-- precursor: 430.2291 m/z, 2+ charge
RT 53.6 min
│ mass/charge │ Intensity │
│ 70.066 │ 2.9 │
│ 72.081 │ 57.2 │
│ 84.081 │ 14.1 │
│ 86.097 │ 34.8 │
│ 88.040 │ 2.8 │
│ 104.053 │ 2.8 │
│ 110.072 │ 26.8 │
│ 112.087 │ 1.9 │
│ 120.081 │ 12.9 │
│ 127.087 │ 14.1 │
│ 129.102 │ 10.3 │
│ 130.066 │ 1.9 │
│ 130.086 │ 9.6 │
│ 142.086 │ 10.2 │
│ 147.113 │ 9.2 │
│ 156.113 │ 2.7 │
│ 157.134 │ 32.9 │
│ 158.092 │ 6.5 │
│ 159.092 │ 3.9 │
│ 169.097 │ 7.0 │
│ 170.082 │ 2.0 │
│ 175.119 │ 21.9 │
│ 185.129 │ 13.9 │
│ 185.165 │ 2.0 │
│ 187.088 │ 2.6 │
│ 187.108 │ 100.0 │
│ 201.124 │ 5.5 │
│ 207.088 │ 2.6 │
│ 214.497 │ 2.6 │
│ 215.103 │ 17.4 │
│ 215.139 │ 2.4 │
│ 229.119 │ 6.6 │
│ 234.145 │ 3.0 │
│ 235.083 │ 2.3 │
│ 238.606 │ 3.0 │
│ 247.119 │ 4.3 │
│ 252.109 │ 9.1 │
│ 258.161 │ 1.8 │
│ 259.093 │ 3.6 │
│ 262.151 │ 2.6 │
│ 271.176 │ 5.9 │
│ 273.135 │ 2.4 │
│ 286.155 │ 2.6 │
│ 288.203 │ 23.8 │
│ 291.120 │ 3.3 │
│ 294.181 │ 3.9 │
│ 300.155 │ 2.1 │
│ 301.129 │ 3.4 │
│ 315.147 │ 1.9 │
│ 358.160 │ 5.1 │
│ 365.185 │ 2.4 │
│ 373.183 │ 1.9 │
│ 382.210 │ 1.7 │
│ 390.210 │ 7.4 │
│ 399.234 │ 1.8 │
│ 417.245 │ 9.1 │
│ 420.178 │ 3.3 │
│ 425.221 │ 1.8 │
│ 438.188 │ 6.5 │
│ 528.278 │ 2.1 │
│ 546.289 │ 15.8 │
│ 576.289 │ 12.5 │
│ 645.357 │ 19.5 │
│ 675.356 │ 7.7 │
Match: DVVEEIR, firm, 99%
Explained intensity: 55% | Cleavages seen: 5 of 6 | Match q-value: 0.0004 | Observed mass: 858.444 Da | Order not fixed by the main ion series: D1-V2
Peak annotations: {"immonium V": 72.081, "immonium L/I": 86.097, "a1": 88.040, "immonium R-NH3": 112.087, "y1-NH3": 158.092, "y1": 175.119, "a2": 187.108, "internal-VE-CO": 201.124, "b2": 215.103, "internal-VE": 229.119, "internal-EE": 259.093, "y2-NH3": 271.176, "y2": 288.203, "internal-VEE": 358.160, "y3-H2O": 399.234, "y3": 417.245, "y4-H2O": 528.278, "y4": 546.289, "y5": 645.357}

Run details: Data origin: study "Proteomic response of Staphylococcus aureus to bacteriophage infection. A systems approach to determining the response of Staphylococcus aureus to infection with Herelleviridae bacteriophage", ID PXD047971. The analysed material came from Staphylococcus aureus. Proteolysis: trypsin. Acquisition was done on Q Exactive HF.